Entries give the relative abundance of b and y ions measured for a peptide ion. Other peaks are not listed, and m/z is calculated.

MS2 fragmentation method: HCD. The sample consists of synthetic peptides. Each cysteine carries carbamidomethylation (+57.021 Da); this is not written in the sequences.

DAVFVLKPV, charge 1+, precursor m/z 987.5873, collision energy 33
187.0713 142 b2
215.1390 189 y2
286.1397 961 b3
343.2340 114 y3
433.2082 999 b4
456.3181 15 y4
532.2766 353 b5
645.3607 17 b6
870.5084 79 b8

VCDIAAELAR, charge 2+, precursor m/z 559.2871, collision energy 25
175.1190 28 y1
246.1561 43 y2
260.1064 452 b2
359.2401 59 y3
375.1333 374 b3
488.2173 115 b4
488.2827 90 y4
509.7529 344 y9^2+
630.3569 654 y6
743.4410 241 y7
759.3342 16 b7
858.4680 999 y8
872.4182 9 b8
943.4553 3 b9
1018.4986 139 y9

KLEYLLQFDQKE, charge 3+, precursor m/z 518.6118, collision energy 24
148.0604 70 y1
242.1863 12 b2
260.1241 13 y4^2+
276.1554 82 y2
324.1918 32 b5^2+
333.6583 161 y5^2+
371.2289 41 b3
380.7338 142 b6^2+
397.6876 153 y6^2+
404.2140 112 y3
444.7631 60 b7^2+
454.2296 65 y7^2+
510.7717 6 y8^2+
519.2409 299 y4
534.2922 172 b4
575.8108 4 b9^2+
592.3033 9 y9^2+
647.3763 999 b5
666.3093 729 y5
703.8876 6 b11^2+
713.3666 4 y11^2+
760.4603 433 b6
794.3679 258 y6
888.5189 130 b7
907.4520 25 y7
1278.6729 4 b10

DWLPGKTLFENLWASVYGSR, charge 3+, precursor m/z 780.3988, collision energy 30
175.1190 61 y1
262.1510 8 y2
302.1135 999 b2
319.1725 120 y3
415.1976 134 b3
463.2299 16 y8^2+
482.2358 246 y4
581.3042 131 y5
594.3084 11 b10^2+
651.3299 48 b11^2+
668.3362 500 y6
707.8719 51 b12^2+
739.3734 779 y7
800.9116 33 b13^2+
885.9623 14 y15^2+
911.4985 11 b8
914.4730 39 y16^2+
925.4526 689 y8
962.9995 417 y17^2+
1019.5414 77 y18^2+
1038.5367 68 y9
1058.5669 11 b9
1152.5796 83 y10
1187.6095 34 b10
1281.6222 66 y11
1301.6525 57 b11
1414.7366 65 b12
1428.6907 63 y12
1541.7747 34 y13
1642.8224 31 y14

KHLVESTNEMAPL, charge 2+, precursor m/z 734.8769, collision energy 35
132.1019 29 y1
229.1547 999 y2
266.1612 30 b2
300.1918 58 y3
379.2452 30 b3
455.2431 17 b8^2+
478.3136 43 b4
585.2846 11 b10^2+
607.3562 35 b5
694.3882 18 b6
909.4789 37 b8
1038.5215 102 b9
1169.5619 45 b10
1240.5990 120 b11

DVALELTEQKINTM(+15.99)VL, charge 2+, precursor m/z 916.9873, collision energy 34
132.1019 23 y1
215.1026 510 b2
231.1703 54 y2
286.1397 999 b3
378.2057 47 y3
399.2238 259 b4
479.2534 25 y4
528.2664 219 b5
564.3008 16 b10^2+
641.3505 65 b6
706.3804 14 y6
728.3881 14 b13^2+
742.3981 49 b7
834.4753 57 y7
871.4407 18 b8
999.4993 12 b9
1091.5765 28 y9
1192.6241 38 y10
1240.6783 53 b11
1305.7083 26 y11
1354.7213 24 b12

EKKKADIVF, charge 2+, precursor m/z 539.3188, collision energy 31
166.0863 999 y1
265.1547 503 y2
407.2451 197 b7^2+
456.7793 649 b8^2+
474.7975 110 y8^2+
692.3978 90 y6
700.3988 191 b6
813.4828 610 b7
820.4927 251 y7
912.5513 359 b8

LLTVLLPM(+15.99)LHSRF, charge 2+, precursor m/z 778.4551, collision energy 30
166.0863 76 y1
227.1754 203 b2
328.2231 204 b3
409.2194 65 y3
427.2915 274 b4
452.2289 160 y7^2+
508.7709 56 y8^2+
540.3755 140 b5
546.2783 59 y4
565.3130 39 y9^2+
614.8472 37 y10^2+
665.3710 97 y11^2+
806.3978 36 y6
903.4506 999 y7
1016.5346 323 y8
1129.6187 286 y9
1228.6871 100 y10
1329.7347 104 y11

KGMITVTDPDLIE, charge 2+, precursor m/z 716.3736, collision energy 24
148.0604 117 y1
261.1445 483 y2
374.2286 16 y3
430.2483 50 b4
472.2495 8 b9^2+
529.7630 159 b10^2+
531.2960 30 b5
586.3050 530 b11^2+
586.3083 530 y5
630.3643 80 b6
642.8470 175 b12^2+
701.3352 19 y6
731.4120 48 b7
802.3829 20 y7
846.4390 195 b8
901.4513 7 y8
1002.4990 9 y9
1058.5187 480 b10
1171.6028 999 b11
1284.6868 56 b12